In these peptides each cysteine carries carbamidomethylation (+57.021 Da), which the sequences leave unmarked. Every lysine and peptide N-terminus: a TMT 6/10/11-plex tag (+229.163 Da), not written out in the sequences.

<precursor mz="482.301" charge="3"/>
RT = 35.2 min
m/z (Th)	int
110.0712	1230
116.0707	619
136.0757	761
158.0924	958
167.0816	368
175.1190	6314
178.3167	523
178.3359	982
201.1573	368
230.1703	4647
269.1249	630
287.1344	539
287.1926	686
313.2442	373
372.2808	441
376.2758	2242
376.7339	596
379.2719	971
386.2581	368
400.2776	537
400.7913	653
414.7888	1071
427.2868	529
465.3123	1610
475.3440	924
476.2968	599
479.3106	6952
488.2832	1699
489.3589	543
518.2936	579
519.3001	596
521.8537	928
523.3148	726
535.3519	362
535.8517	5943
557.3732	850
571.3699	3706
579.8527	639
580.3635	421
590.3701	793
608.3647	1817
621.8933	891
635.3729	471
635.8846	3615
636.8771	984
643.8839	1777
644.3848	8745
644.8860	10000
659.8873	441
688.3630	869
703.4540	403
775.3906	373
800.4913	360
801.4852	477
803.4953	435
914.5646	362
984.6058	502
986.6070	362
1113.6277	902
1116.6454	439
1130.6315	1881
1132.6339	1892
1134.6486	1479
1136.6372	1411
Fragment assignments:
- y(1) +R, 175.12
- y(4) +LAE, 488.28
- y(6) +AE, 688.36
- y(7)(2+) +K, 523.31
- y(8)(2+) +L, 579.85
- b(1) +G, 287.19
- b(2) +L, 400.28
- b(3)(2+) +K, 379.27
- b(4)(2+) +A, 414.79
- b(5)(2+) +E, 479.31
- b(6)(2+) +L, 535.85
- b(7)(2+) +A, 571.37
- b(8)(2+) +E, 635.88
- y(1)-NH3, 158.09
- y(2)-NH3, 287.13
- a(2), 372.28
- prec-H2O(3+), 476.30
- tag ion, 230.17
Peptide call: GLKAELAER
Probability correct: 0.99
Formula: C58[13C]8H115N15[15N]2O18
Share of listed intensity explained: 43%
Bonds covered: 8 of 8
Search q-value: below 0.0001
Protein's organism: Homo sapiens
Neutral mass: 1443.881 Da

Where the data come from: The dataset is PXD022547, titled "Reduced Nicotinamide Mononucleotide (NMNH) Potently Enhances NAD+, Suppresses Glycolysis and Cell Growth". The sample was taken from Homo sapiens. The sample: material: cultured cells. The protease used was trypsin. Mass spectrometer: Orbitrap Fusion Lumos. Fragmentation method: HCD.